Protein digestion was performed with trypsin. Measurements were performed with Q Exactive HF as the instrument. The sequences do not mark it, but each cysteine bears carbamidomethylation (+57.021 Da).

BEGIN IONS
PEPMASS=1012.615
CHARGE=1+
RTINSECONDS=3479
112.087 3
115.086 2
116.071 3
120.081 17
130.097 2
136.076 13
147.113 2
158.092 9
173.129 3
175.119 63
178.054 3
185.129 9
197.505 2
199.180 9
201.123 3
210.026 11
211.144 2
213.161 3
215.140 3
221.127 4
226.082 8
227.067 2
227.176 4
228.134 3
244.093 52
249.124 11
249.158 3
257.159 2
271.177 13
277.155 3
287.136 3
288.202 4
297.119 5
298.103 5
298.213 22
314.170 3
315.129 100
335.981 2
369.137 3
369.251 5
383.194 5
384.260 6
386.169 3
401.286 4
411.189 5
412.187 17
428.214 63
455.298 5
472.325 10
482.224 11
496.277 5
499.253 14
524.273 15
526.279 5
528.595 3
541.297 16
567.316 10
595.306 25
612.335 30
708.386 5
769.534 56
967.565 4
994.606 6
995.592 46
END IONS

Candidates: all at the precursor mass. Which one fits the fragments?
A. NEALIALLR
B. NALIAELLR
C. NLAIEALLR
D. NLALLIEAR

A - NEALIALLR. b and y ions with a match: 10 for A, 4 for B, 7 for C and 2 for D.

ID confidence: 99%
Annotation: 175.12 -> y1, 288.20 -> y2, 401.29 -> y3, 472.33 -> y4, 769.53 -> y7, 244.09 -> b2, 315.13 -> b3, 428.21 -> b4, 541.30 -> b5, 612.34 -> b6, 455.30 -> y4-NH3, 411.19 -> b4-NH3, 524.27 -> b5-NH3, 595.31 -> b6-NH3, 708.39 -> b7-NH3, 287.14 -> a3, 994.61 -> p-H2O, 995.59 -> p-NH3, 185.13 -> int. AL, 199.18 -> int. LI-CO, 227.18 -> int. LI, 298.21 -> int. ALI, 314.17 -> int. EAL, 369.25 -> int. ALIA, 112.09 -> imm(R-NH3)